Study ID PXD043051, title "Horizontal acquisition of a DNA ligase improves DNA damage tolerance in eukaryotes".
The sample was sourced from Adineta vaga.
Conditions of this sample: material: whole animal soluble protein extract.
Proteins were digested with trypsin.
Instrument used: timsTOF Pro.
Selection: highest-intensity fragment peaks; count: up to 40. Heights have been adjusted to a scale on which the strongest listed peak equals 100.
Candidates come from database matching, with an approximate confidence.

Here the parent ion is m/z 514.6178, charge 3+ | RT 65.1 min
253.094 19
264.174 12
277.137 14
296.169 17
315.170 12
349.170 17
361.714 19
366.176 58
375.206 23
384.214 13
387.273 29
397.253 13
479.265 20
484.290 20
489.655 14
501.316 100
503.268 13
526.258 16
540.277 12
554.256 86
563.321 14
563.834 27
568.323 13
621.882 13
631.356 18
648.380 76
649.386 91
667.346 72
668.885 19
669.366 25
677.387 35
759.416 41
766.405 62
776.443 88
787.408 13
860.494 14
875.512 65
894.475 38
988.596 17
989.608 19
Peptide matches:
* STIDHLVQFNLVR (99%)
Elemental formula: C69H112N20O20
Backbone bonds with an ion: 8 of 12
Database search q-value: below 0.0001
Protein match: non-specific serine/threonine protein kinase (XAT740_LOCUS27133, A0A815BA62)
Protein positions: 502-514
Observed mass: 1540.832 Da
Residues whose order the peaks leave open: S1-T2, I3-D4, L11-R13
Interpreted peaks: y3 = 387.27, y4 = 501.32, y5 = 648.38, y6 = 776.44, y7 = 875.51, y8 = 988.60, y9++ = 563.32, y11++ = 677.39, b5 = 554.26, b6 = 667.35, b7 = 766.41, b8 = 894.48, y4-NH3 = 484.29, y5-NH3 = 631.36, y6-NH3 = 759.42, y11-NH3++ = 668.89, internal DH = 253.09, internal IDH = 366.18, internal VQF = 375.21, internal IDHL = 479.27, y8 M+1 = 989.61